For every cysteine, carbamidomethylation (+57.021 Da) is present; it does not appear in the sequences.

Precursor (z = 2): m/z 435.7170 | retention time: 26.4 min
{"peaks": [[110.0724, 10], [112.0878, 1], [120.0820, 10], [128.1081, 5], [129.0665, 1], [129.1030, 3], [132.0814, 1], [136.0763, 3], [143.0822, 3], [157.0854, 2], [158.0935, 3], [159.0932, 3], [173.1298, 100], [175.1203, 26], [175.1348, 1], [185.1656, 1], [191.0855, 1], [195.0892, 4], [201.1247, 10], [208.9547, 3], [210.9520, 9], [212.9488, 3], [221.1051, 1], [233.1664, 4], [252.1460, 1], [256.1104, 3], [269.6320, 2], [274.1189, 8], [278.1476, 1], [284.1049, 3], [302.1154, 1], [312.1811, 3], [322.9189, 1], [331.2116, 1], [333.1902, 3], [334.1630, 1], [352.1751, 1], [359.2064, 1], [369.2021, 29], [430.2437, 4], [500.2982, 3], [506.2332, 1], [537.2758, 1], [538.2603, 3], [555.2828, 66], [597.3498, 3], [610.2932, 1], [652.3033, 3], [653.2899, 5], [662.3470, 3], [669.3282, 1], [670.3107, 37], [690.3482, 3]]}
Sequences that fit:
#1 SLN(deam)WGHR, probability 0.99
Formula: C38H55N13O11
Calculated mass: 869.4144 Da
Bond coverage: 5 of 6
Protein: Thioredoxin reductase 2, mitochondrial (TXNRD2, Q9NNW7)
Location: 138-144
Protein's organism: Homo sapiens
Neutral mass: 869.419 Da
What each peak is:
m/z 175.1203: y1
m/z 312.1811: y2
m/z 369.2021: y3
m/z 555.2828: y4
m/z 278.1476: y4++
m/z 670.3107: y5
m/z 201.1247: b2
m/z 158.0935: y1-NH3
m/z 352.1751: y3-NH3
m/z 537.2758: y4-H2O
m/z 538.2603: y4-NH3
m/z 269.6320: y4-NH3++
m/z 653.2899: y5-NH3
m/z 173.1298: a2
m/z 195.0892: internal-GH
m/z 274.1189: internal-N(deam)W-CO
m/z 302.1154: internal-N(deam)W
m/z 110.0724: imm H
m/z 112.0878: imm R-NH3
m/z 159.0932: imm W

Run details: Sample source (organism): Homo sapiens. Digested with trypsin. Fragmentation was done with HCD.